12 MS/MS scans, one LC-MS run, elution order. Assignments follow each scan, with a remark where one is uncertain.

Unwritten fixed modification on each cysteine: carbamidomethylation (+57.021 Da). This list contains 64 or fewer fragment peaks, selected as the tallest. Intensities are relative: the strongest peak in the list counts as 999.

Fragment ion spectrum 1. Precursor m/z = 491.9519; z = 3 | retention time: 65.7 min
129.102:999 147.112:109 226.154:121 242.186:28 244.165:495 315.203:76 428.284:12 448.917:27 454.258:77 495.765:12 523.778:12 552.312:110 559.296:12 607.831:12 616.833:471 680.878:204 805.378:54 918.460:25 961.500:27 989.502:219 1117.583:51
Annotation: y1-H2O 129.102; y1 147.112; y2-H2O 226.154; b2 242.186; y2 244.165; y3 315.203; y4 428.284; y11^3 454.258; y8^2 495.765; b8^2 523.778; y9^2 552.312; y10-H2O^2 607.831; y10^2 616.833; y11^2 680.878
Peptide call: LKEIYRNEIAPK - 0.99
Calculated mass: 1472.8351 Da
Observed mass: 1472.834 Da

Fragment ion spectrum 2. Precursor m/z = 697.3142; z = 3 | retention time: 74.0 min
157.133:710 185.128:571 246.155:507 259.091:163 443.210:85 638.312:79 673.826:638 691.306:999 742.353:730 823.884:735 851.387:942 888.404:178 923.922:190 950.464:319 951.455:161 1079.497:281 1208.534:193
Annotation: y2 246.155; internal EE 259.091; y11^2 638.312; y12^2 673.826; precursor-H2O^3 691.306; y13^2 742.353; y14^2 823.884; y15^2 888.404; y16^2 923.922
Peptide call: ENAEYHAAREEQGMVEAR - 0.90
Calculated mass: 2088.9283 Da
Observed mass: 2088.921 Da
Likely interfering peptide: ALEEVCTETNVK, charge 2, m/z 696.84; its peaks: b2 185.128; b4 443.210; y7 851.387; y9 1079.497; y10 1208.534

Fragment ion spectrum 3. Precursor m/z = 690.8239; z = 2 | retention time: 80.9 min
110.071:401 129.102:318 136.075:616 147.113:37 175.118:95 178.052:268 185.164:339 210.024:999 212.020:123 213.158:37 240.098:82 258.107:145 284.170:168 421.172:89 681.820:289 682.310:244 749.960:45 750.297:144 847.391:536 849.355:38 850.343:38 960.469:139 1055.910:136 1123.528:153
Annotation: immonium H 110.071; y1-H2O 129.102; immonium Y 136.075; y1 147.113; b2-H2O 240.098; b2 258.107; y2 284.170; b3 421.172; precursor-H2O^2 681.820; precursor-NH3^2 682.310; y7 847.391; y8 960.469; y9 1123.528
Peptide call: QEYLGDEVYHK - 0.99
Calculated mass: 1379.6357 Da
Observed mass: 1379.633 Da

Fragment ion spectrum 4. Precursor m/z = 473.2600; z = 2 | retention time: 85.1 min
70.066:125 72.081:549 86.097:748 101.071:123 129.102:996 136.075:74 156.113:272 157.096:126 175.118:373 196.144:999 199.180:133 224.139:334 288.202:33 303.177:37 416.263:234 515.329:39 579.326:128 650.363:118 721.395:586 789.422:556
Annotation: immonium L/I 86.097; immonium Q 101.071; immonium Y 136.075; y1 175.118; y2 303.177; y3 416.263; y4 579.326; y5 650.363; y6 721.395
Peptide call: (-17.03)-QLAAYIQR - 0.99
Calculated mass: 944.5080 Da
Observed mass: 944.505 Da

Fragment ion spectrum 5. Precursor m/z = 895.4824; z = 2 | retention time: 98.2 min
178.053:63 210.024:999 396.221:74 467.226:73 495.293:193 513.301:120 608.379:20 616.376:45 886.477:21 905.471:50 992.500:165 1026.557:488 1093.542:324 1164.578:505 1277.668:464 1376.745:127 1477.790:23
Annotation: b5-H2O 396.221; b6-H2O 495.293; b6 513.301; b7-H2O 608.379; y5 616.376; precursor-H2O^2 886.477; y8 905.471; y9 992.500; y10 1093.542; y11 1164.578; y12 1277.668; y13 1376.745; y14 1477.790
Peptide call: LAGATVIATSSSDAKLER - 0.90
Calculated mass: 1788.9581 Da
Observed mass: 1788.950 Da

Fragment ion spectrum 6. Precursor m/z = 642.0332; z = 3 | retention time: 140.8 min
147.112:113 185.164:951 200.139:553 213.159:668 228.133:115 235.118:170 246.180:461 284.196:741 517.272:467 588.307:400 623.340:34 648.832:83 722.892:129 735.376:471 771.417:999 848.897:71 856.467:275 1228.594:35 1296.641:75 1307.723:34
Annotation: y1 147.112; a2 185.164; b2 213.159; internal PH 235.118; y2 246.180; b3 284.196; y5 623.340; y12^2 722.892; y13^2 771.417; y15^2 856.467; y11 1307.723
Peptide call: VIAVPHDKLSQLYVDVK - 0.70; alternatively VLAVPHDKLSQLYVDVK - 0.30
The sequence fits with Ile and with Leu.
Observed mass: 1923.078 Da

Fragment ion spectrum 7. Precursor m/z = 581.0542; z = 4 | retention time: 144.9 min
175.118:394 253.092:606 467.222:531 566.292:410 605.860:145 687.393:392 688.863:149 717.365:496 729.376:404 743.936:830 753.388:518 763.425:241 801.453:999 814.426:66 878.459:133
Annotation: y1 175.118; y3 467.222; y4 566.292; y11^2 688.863; b6 717.365; b12^2 729.376; y12^2 753.388; b14^2 814.426; b15^2 878.459
Peptide call: LRFEGNVEDRLQLGQVYER - 0.90
Calculated mass: 2320.1924 Da
Observed mass: 2320.188 Da

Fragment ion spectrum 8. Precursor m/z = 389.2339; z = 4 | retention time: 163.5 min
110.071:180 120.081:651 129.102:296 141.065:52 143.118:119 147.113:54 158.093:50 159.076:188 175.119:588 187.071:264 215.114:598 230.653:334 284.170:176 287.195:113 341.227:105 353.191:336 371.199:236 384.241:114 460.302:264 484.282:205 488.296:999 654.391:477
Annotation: immonium H 110.071; immonium F 120.081; y1-H2O 129.102; y1 147.113; internal GE-CO 159.076; internal GE 187.071; y2 284.170; b3 341.227; y7^2 384.241; a4 460.302; y4 484.282; b4 488.296; y6 654.391
Peptide call: LRAFLGELGLSLHK - 0.98
Calculated mass: 1552.9089 Da
Observed mass: 1552.906 Da

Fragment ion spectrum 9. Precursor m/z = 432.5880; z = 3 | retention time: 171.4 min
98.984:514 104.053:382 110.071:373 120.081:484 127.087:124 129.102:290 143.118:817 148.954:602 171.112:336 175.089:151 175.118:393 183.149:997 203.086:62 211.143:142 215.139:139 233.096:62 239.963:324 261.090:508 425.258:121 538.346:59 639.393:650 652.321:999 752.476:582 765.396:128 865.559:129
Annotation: immonium M 104.053; immonium H 110.071; a2 143.118; b2 171.112; internal AM-CO 175.089; y1 175.118; internal AM 203.086; internal LT 215.139; internal ME-CO 233.096; internal ME 261.090; y3 425.258; y4 538.346; y5 639.393; y6 752.476; y7 865.559
Peptide call: VAMEILTLHLR - 0.99
Calculated mass: 1294.7431 Da
Observed mass: 1294.742 Da

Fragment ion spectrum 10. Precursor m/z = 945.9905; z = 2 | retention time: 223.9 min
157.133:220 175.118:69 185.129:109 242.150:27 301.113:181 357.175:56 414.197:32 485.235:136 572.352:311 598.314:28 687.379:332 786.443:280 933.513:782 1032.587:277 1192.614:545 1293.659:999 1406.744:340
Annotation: a2 157.133; y1 175.118; b2 185.129; b3 242.150; internal GDQ 301.113; b4 357.175; internal IGDQ 414.197; b5 485.235; y5 572.352; b6 598.314; y6 687.379; y7 786.443; y8 933.513; y9 1032.587; y10 1192.614; y11 1293.659; y12 1406.744
Peptide call: AIGDQLTCVFVDNGLLR - 0.99
Calculated mass: 1889.9669 Da
Observed mass: 1889.966 Da

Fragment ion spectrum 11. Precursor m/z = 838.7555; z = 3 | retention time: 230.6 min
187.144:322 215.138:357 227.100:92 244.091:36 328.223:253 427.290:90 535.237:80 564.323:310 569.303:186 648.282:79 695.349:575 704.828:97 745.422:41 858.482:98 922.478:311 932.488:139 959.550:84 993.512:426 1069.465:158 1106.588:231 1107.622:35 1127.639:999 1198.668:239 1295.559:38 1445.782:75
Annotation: internal PE 227.100; internal EN 244.091; b9^2 535.237; b5 569.303; b11^2 648.282; y5 695.349; b12^2 704.828; y7 922.478; y8 993.512; b9 1069.465; y9 1106.588; b11 1295.559; y12 1445.782
Peptide call: SRPDLPENCPELLANLPEFFR - 0.90
Calculated mass: 2513.2373 Da
Observed mass: 2513.245 Da
Likely interfering peptide: TILVVAEYEAGAVAPATLNTVAAAAK, charge 3, m/z 838.80; its peaks: b2 215.138; b3 328.223; b4 427.290; y8 745.422; y10 959.550; y12 1127.639; y13 1198.668

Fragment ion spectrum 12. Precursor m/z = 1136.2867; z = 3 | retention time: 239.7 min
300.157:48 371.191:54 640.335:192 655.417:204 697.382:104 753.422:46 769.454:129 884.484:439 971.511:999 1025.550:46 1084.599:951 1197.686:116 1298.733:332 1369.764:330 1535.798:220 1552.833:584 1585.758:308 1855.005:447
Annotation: internal PTT 300.157; b4 371.191; y6 655.417; b7 697.382; y7 769.454; y8 884.484; y9 971.511; b11 1025.550; y10 1084.599; y11 1197.686; y12 1298.733; y13 1369.764; b16-NH3 1535.798; b16 1552.833; y18 1855.005
Peptide call: GAEIVNLTGGLATNQIPTTSVATLISDNPAQLVK - 0.90
Calculated mass: 3405.8355 Da
Observed mass: 3405.838 Da

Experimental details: The sample was sourced from Pseudomonas putida KT2440. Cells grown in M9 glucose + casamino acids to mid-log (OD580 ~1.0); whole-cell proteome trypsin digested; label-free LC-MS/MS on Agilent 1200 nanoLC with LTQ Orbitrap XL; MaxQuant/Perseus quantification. Experimental condition: strain: PaW85 (KT2440 isogenic); material: whole cells; genotype: rluA deletion; medium: M9 glucose + casamino acids; time: mid-log phase. The enzyme used for digestion was trypsin. For these measurements the instrument was LTQ Orbitrap XL.